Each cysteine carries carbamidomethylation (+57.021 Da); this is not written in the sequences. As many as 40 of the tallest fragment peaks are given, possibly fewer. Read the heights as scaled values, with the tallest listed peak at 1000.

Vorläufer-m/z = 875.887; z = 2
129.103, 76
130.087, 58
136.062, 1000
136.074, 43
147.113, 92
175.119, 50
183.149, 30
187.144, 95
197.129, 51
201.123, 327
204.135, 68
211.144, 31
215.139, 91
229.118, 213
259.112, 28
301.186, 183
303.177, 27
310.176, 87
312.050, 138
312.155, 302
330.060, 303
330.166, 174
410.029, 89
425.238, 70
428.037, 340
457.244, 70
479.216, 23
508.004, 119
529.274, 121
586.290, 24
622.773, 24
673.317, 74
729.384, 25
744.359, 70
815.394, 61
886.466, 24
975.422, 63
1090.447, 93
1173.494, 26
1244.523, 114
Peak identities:
y1-H2O: 129.103
y1-NH3: 130.087
Y immonium: 136.074
y1: 147.113
a2: 201.123
b2: 229.118
y2: 310.176
b3-H2O: 312.155
b3: 330.166
b4-H2O: 425.238
y3: 457.244
y8-H2O++: 479.216
y4: 586.290
y5: 673.317
y6: 744.359
y7: 815.394
y8: 975.422
y9: 1090.447
y10-CH4SO: 1173.494
y11-CH4SO: 1244.523
Peptide matches:
1) DITLAM(ox)DCAASEFYK	firm, 99%
Elemental formula: C75H115N17O27S2
Calculated mass: 1749.7590 Da
Species: Klebsiella pneumoniae
Order taken from the database: D1-I2, L4-M6

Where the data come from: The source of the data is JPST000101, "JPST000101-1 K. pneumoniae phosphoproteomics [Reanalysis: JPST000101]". Source organism: Klebsiella pneumoniae. Conditions of this sample: extract: phosphopeptide enrichment. enzyme=trypsin. Spectra from TripleTOF 5600.